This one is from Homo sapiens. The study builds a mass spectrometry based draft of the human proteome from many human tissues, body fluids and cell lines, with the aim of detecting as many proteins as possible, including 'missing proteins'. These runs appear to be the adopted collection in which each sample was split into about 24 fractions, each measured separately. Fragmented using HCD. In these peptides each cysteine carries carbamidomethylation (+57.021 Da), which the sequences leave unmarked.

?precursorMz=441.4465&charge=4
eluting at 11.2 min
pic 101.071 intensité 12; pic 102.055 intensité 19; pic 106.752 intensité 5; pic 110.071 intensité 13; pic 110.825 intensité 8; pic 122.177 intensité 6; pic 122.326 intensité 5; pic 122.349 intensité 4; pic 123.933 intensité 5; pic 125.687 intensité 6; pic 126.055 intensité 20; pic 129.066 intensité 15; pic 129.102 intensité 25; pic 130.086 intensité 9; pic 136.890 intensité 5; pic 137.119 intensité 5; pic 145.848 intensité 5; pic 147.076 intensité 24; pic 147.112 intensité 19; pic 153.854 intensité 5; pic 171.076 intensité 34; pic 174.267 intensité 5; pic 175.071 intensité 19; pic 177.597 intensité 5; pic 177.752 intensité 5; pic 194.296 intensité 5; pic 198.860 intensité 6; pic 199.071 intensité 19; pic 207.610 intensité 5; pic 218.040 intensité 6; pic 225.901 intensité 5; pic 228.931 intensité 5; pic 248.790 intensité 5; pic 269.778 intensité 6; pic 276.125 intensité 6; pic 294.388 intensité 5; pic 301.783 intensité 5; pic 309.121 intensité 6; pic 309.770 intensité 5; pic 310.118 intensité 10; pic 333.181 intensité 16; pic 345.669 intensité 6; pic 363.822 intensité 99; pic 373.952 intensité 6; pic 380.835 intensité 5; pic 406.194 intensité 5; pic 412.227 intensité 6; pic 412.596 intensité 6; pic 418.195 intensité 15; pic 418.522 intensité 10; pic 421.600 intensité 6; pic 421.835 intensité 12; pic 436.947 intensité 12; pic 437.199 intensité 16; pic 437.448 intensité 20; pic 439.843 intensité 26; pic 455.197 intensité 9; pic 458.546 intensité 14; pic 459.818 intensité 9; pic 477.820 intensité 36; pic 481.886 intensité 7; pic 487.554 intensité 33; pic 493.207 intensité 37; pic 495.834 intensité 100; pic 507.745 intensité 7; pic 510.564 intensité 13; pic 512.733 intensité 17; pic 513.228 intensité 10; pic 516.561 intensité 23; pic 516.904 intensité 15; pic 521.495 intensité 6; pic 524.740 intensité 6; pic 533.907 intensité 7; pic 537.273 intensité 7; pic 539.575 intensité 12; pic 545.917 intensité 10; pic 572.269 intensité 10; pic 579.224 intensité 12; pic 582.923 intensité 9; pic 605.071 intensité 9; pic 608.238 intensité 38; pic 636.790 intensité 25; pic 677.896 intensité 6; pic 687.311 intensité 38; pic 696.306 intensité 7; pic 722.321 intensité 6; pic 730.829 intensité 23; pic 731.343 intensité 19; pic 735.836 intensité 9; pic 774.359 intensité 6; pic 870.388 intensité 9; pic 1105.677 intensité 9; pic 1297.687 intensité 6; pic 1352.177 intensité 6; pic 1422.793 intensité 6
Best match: QSSSTEERHLN[Deamidated]CGEK (confidence 0.99)
Mods: deamidation on N11; Elemental formula: C68H111N23O30S; Calculated monoisotopic mass: 1761.7588 Da; Intensity explained: 35%; Bonds covered: 10 of 14; Measured neutral mass: 1761.757 Da
Peak assignments: y11^2 = 687.311 | y5 = 608.238 | y4 = 493.207 | y12^3 = 487.554 | y1-H2O = 129.102 | y10^2 = 636.790 | y13^3 = 516.561 | y12^2 = 730.829 | parent-NH3^4+i = 437.448 | imm E = 102.055 | y1 = 147.112 | b2-NH3 = 199.071 | b9-H2O^2 = 512.733 | parent-NH3^4 = 437.199 | y3 = 333.181 | y11^3 = 458.546 | imm H = 110.071 | a1 = 101.071 | parent-H2O^4 = 436.947 | y9^2 = 572.269 | y1-NH3 = 130.086 | y8^2 = 507.745 | y12-NH3^2 = 722.321